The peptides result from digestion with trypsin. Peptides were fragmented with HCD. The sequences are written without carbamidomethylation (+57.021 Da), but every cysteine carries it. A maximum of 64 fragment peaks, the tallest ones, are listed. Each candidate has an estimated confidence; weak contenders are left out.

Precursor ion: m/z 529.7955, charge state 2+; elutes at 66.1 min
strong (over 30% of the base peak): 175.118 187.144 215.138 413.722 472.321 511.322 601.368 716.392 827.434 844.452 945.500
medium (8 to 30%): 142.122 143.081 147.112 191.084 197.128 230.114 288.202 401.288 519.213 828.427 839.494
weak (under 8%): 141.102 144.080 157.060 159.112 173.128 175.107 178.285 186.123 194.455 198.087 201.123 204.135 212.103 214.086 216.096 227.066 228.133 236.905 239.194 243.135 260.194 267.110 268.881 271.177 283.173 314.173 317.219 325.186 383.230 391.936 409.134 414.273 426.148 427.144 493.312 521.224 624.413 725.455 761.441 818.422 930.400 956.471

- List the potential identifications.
  ITQDEAILR
Confidence: almost certain, 99%
Close rivals: -

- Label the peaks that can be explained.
  716.392 (y6), 844.452 (y7), 945.500 (y8), 601.368 (y5), 187.144 (a2), 215.138 (b2), 413.722 (y7-H2O²⁺), 827.434 (y7-NH3), 472.321 (y4), 175.118 (y1), 288.202 (y2), 230.114 (int(TQ)), 197.128 (b2-H2O), 401.288 (y3), 271.177 (y2-NH3), 325.186 (b3-H2O), 212.103 (int(TQ-H2O)), 314.173 (int(EAI))

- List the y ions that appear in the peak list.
  y1, y2, y3, y4, y5, y6, y7 and y8.